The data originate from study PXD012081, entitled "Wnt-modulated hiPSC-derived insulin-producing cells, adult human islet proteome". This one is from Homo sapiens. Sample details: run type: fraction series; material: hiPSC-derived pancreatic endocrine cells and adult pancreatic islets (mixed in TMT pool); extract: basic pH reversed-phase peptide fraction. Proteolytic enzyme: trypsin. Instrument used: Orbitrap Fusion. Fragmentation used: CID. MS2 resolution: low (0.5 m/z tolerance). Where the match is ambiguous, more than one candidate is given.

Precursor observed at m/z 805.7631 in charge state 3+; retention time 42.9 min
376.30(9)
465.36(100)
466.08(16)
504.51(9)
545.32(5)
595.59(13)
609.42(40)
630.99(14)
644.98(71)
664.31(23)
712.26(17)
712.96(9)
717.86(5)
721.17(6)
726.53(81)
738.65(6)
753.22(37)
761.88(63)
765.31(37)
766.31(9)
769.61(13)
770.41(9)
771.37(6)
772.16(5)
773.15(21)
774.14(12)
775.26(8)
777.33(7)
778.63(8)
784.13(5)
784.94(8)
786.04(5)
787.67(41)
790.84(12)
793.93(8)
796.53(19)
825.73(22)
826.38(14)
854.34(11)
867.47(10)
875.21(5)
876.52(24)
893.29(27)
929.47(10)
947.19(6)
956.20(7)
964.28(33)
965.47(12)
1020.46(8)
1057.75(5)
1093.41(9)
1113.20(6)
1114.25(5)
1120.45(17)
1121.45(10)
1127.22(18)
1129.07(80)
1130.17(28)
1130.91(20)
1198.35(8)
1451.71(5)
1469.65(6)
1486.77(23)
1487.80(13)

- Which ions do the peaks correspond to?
  y1 at 376.30, b5(2+) at 465.36, b6(2+) at 545.32, b7(2+) at 609.42, b8(2+) at 644.98, y3 at 664.31, b9(2+) at 726.53, b10(2+) at 761.88, y4 at 765.31, y4 13C at 766.31, b4-H2O at 796.53, b11(2+) at 825.73, b12-H2O(2+) at 867.47, y5-H2O at 875.21, b12(2+) at 876.52, y5 at 893.29, b5 at 929.47, b13(2+) at 956.20, y6 at 964.28, y6 13C at 965.47, b14(2+) or y13-H2O(2+) at 1020.46, y14(2+) at 1057.75, y7 at 1127.22, y8 at 1198.35, b9 at 1451.71, y10-NH3 at 1469.65, y10 at 1486.77, y10 13C at 1487.80

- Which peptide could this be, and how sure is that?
  1. [+229.1629]-AGK[+229.1629]VDC[+57.0215]QAYAQTC[+57.0215]QK[+229.1629] (prob. 0.99)

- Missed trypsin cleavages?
  The peptide has 1, after K3.